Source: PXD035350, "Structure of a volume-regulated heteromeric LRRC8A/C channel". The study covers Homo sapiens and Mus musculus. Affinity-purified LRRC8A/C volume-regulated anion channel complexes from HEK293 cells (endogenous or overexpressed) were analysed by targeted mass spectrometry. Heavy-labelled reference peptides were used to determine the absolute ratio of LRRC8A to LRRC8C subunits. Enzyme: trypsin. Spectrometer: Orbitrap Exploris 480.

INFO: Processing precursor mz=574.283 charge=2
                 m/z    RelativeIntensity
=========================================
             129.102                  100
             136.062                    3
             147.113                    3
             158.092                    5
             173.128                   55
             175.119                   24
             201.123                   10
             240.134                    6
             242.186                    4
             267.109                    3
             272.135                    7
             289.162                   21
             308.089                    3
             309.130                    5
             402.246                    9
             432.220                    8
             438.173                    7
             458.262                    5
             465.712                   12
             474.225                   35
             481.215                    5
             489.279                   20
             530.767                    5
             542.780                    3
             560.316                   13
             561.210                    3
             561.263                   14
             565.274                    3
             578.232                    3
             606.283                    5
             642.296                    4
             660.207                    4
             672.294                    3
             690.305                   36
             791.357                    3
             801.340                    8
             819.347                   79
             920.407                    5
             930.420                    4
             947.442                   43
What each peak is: 158.092 y1-NH3; 173.128 a2; 175.119 y1; 201.123 b2; 242.186 internal LK; 432.220 y3; 458.262 b4; 465.712 y7-NH3 2+; 474.225 y7 2+; 530.767 y8 2+; 561.263 y4; 565.274 prec-H2O 2+; 672.294 y5-H2O; 690.305 y5; 801.340 y6-H2O; 819.347 y6; 930.420 y7-NH3; 947.442 y7
Putative peptide: SLKEEEQER [0.99]
Modifications: none
Chemical formula: C46H78N14O20
Monoisotopic mass: 1146.5517 Da
Intensity explained: 60%
Bond coverage: 7 of 8
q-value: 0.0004
Source protein: G patch domain-containing protein 11 (GPATCH11, Q8N954)
Position in protein: 76-84
Species: Homo sapiens
Observed mass: 1146.551 Da
Stretches of unproven order: Q7-E8